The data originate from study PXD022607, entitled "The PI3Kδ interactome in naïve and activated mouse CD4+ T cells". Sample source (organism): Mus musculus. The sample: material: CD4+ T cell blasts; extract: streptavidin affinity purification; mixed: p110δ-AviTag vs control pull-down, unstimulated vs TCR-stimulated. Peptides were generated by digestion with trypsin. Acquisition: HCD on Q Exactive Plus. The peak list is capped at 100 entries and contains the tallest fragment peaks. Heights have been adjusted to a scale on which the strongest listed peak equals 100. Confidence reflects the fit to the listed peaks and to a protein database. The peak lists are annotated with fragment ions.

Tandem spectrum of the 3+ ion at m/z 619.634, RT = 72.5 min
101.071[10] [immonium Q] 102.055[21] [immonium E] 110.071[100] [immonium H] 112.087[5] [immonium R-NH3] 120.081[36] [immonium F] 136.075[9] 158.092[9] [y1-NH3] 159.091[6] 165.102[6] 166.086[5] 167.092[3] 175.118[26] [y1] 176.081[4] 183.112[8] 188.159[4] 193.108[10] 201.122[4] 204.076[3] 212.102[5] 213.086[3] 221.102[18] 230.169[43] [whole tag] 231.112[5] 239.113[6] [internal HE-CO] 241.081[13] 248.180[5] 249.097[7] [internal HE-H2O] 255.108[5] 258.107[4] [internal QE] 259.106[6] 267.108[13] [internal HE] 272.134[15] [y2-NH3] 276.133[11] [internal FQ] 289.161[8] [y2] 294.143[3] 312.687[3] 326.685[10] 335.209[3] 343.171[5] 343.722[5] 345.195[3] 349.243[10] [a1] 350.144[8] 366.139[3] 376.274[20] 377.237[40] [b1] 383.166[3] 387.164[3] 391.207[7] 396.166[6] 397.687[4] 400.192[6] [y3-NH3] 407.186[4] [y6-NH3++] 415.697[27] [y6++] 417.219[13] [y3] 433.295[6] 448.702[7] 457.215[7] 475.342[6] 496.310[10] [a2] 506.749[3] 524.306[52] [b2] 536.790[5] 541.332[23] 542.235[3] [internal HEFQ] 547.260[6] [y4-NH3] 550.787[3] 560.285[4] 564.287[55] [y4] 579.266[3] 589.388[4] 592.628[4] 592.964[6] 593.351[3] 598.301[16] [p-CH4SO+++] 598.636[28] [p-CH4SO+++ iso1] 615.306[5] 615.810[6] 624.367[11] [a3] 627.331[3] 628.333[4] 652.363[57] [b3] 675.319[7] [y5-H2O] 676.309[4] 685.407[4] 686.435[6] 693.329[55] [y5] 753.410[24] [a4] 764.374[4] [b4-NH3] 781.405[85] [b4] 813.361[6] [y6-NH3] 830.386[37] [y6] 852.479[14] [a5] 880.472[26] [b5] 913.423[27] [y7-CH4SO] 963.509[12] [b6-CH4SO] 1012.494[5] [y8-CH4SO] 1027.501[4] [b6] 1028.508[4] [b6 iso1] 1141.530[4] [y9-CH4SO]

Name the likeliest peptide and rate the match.
- (tmt)-FFQEVM(ox)HEFQNR (99%)

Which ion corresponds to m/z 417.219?
mz=417.219; ion=y3; description=the last 3 residues (QNR), charge 1+

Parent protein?
GTPase IMAP family member 4 (Gimap4, Q99JY3), residues 174 to 185.